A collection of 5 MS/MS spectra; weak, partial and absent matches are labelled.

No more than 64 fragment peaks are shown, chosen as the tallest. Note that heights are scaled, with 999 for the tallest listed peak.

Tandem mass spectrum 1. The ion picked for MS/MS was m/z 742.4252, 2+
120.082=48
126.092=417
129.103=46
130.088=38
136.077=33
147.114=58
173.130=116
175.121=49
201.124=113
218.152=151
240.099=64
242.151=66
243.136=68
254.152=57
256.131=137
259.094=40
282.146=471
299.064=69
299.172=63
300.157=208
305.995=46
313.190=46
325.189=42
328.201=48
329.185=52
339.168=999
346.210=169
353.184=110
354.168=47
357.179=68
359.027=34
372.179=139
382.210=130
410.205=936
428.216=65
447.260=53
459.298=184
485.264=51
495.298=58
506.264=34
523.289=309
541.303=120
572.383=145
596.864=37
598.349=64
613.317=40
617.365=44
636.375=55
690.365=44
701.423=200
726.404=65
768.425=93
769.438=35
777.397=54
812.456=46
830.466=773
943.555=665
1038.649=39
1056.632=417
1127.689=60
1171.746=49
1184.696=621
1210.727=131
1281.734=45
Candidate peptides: {"[+42.0106]-EKGALIEELLQAK": "toss-up", "EK[+42.0106]GALIEELLQAK": "toss-up"}
The site of the modification is ambiguous.
Protein: Cingulin-like protein 1 (CGNL1, Q0VF96)
Assigned peaks, assuming the first:
129.103  y1-H2O
130.088  y1-NH3
147.114  y1
201.124  y2-NH3
218.152  y2
242.151  int. LQ
243.136  int. IE
259.094  int. EE
282.146  b2-H2O
300.157  b2
313.190  int. LQA
328.201  y3-H2O
329.185  a3
339.168  b3-H2O
346.210  y3
354.168  int. IEE-H2O
357.179  b3
372.179  int. IEE
410.205  b4-H2O
428.216  b4
459.298  y4
485.264  int. LIEE
523.289  b5-H2O
541.303  b5
572.383  y5
636.375  b6-H2O
701.423  y6
812.456  y7-H2O
830.466  y7
943.555  y8
1056.632  y9
1184.696  y11

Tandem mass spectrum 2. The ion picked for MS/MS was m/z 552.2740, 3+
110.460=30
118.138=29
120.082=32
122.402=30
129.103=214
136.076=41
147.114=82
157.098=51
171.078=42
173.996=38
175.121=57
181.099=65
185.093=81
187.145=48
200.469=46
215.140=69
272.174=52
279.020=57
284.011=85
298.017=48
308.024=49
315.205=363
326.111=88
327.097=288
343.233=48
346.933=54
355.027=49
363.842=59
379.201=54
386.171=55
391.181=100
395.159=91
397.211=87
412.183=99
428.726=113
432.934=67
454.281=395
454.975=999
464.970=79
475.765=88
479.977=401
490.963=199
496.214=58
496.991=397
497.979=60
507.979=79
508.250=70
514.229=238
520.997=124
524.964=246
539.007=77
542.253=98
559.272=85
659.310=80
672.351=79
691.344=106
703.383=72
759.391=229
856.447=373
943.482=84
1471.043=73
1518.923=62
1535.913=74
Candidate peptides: {"PSNSQPTSPSLEDPAK": "near certain"}
Mods: none; Elemental formula: C69H111N19O28; Protein: Cingulin-like protein 1 (CGNL1, Q0VF96)
Assigned peaks:
129.103  y1-H2O
147.114  y1
157.098  a2
185.093  b2
315.205  y3
386.171  b4
428.726  y8 2+
496.214  b5-H2O
514.229  b5
542.253  y5-NH3
559.272  y5
672.351  y6
759.391  y7
856.447  y8
943.482  y9

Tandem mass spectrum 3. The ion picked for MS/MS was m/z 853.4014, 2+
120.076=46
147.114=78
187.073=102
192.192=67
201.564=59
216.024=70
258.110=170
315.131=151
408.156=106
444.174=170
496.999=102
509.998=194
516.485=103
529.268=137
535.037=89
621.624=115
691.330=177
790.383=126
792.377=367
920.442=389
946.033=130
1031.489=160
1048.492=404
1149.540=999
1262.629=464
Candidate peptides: {"GQ[+0.9840]QELTQQTNEETAK": "near certain"}
Mods: deamidation on Q2; Elemental formula: C68H112N20O31; Protein: Cingulin-like protein 1 (CGNL1, Q0VF96)
Assigned peaks:
147.114  y1
187.073  b2
258.110  int. Q[+0.9840]Q
315.131  b3
444.174  b4
691.330  y6
792.377  y7
920.442  y8
1048.492  y9
1149.540  y10
1262.629  y11

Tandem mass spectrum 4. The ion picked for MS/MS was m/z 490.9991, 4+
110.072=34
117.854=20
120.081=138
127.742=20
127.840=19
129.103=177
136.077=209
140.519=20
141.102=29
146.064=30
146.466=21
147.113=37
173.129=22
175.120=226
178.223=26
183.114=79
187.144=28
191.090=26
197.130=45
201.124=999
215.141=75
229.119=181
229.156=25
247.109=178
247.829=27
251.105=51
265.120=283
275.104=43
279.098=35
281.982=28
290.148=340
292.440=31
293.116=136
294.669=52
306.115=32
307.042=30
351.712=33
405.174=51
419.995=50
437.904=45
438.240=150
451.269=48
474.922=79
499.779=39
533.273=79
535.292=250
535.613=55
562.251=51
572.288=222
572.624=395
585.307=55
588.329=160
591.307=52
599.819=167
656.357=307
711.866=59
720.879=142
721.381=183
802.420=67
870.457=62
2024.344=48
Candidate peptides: {"DLEYELEAKSHLKDDR": "near certain"}
Mods: none; Elemental formula: C84H133N23O31; Protein: Cingulin-like protein 1 (CGNL1, Q0VF96)
Assigned peaks:
110.072  imm H
136.077  imm Y
175.120  y1
201.124  a2
229.119  b2
265.120  int. EY-CO
275.104  int. EY-H2O
290.148  y2
293.116  int. EY
405.174  y3
437.904  y11 3+
499.779  y8 2+
533.273  y4
535.292  y9 2+
591.307  y10-NH3 2+
599.819  y10 2+
656.357  y11 2+
711.866  y12-H2O 2+
720.879  y12 2+
721.381  y12 2+ 13C
802.420  y13 2+
870.457  y7

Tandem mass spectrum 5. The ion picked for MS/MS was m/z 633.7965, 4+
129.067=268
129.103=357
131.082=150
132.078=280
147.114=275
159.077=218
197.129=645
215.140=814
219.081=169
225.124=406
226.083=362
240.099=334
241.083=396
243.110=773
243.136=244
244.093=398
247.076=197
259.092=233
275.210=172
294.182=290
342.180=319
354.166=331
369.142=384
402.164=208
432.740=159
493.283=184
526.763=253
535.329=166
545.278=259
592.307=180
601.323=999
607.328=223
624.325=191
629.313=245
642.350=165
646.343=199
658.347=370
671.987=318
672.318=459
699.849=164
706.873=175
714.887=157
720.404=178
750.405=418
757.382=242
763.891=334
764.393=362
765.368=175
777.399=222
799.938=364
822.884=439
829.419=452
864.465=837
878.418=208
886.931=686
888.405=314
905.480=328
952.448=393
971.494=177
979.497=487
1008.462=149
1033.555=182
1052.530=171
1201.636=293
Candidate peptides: {"ELEEQMDMNEHLQGQLNSMKK": "near certain"}
Mods: none; Elemental formula: C103H170N30O38S3; Protein: Cingulin-like protein 1 (CGNL1, Q0VF96)
Assigned peaks:
129.103  y1-H2O
147.114  y1
215.140  a2
225.124  b2-H2O
243.136  b2
275.210  y2
354.166  b3-H2O
493.283  y4
607.328  y5
642.350  y11 2+
706.873  y12 2+
720.404  y6
763.891  y13 2+
764.393  y13 2+ 13C
829.419  y14 2+
878.418  y15-NH3 2+
886.931  y15 2+
905.480  y8
952.448  y16 2+
1033.555  y9
Probably mixed in: SAQDPTMLQFK (2+, m/z 633.32): b2 159.077, y2 294.182, b4 402.164, y4 535.329, y7 864.465, y8 979.497

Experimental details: The sample derives from Homo sapiens. For digestion, trypsin was used. Precursors were fragmented using HCD.